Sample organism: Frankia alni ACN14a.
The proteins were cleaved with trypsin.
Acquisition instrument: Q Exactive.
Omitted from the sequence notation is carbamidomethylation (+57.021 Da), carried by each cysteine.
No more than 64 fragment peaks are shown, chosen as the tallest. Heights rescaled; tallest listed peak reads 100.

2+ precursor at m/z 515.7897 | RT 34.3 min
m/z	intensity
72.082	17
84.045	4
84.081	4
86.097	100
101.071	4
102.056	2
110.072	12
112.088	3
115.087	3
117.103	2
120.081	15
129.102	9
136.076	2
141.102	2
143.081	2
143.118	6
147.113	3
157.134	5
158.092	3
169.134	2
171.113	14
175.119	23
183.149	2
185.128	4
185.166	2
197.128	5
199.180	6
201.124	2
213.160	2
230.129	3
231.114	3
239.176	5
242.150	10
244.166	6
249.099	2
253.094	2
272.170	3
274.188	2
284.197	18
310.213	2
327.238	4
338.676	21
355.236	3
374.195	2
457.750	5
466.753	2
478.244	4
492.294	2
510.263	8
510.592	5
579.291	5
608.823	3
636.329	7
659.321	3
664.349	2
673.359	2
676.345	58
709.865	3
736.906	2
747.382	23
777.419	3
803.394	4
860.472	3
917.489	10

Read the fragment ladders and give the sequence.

The uncharged mass of the precursor at m/z 515.7897 (2+) is 1029.565 Da.

Starting from water plus a proton (19.018), the y series reads from the C-terminus:
y1 175.119: +156.101 = R
y? 478.244: +303.125 = a gap that fits M(+15.99) + R (order open)
y? 579.291: +101.047 = T
y? 676.345: +97.054 = P
y? 747.382: +71.037 = A
y? 860.472: +113.090 = L/I
y? 917.489: +57.017 = G
Step from the final y ion to the whole peptide (MH+): 113.08 = L/I

Beginning at a proton (1.007), read the b ions from the N-terminus:
b2 171.113: +170.106 = a gap that fits A + V, or G + L/I (order open)
b3 284.197: +113.084 = L/I
b4 355.236: +71.039 = A

Together the steps give LGLAPT[gap 303.125]R, with each open stretch written as its mass. L = Leu or Ile.

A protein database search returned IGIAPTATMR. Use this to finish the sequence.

303.125: ATM, 303.125 by calculation
Whole peptide: calculated 1029.564 Da, measured 1029.565.

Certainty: near certain
Marked peaks: 86.097 -> imm L/I, 112.088 -> imm R-NH3, 143.118 -> a2, 157.134 -> IA-CO internal, 158.092 -> y1-NH3, 171.113 -> b2, 175.119 -> y1, 185.128 -> IA internal, 242.150 -> GIA internal, 284.197 -> b3, 327.238 -> a4, 338.676 -> y6²⁺, 355.236 -> b4, 374.195 -> y7²⁺, 478.244 -> y4, 579.291 -> y5, 659.321 -> y6-NH3, 676.345 -> y6, 747.382 -> y7, 860.472 -> y8, 917.489 -> y9